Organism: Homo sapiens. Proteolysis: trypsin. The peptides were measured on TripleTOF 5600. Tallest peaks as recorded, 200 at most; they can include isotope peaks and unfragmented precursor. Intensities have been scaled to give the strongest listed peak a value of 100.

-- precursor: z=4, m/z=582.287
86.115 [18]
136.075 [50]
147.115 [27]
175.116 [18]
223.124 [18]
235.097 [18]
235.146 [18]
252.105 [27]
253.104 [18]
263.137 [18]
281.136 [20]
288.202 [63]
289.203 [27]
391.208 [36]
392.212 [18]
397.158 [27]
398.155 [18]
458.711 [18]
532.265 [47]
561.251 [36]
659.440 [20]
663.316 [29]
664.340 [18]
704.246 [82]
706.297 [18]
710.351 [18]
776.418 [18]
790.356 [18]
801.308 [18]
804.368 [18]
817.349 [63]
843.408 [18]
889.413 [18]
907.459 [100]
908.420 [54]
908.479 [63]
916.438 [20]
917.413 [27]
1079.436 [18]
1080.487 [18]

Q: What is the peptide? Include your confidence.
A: HNYEC[+57.0215]LVYVQLPFMEDLR [high, 99%]

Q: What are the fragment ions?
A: 136.075: imm(Y); 175.116: y1; 235.146: int. VY-CO; 252.105: b2; 263.137: int. VY; 288.202: y2; 289.203: y2 isotope; 397.158: b3-H2O; 398.155: b3-NH3; 458.711: b7^2; 532.265: y4; 663.316: y5; 704.246: b5; 710.351: b11^2; 817.349: b6; 889.413: y7-H2O; 907.459: y7; 1079.436: b8

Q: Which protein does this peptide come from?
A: X-ray repair cross-complementing protein 5 (XRCC5, P13010), residues 414 to 431.

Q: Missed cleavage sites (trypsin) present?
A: No.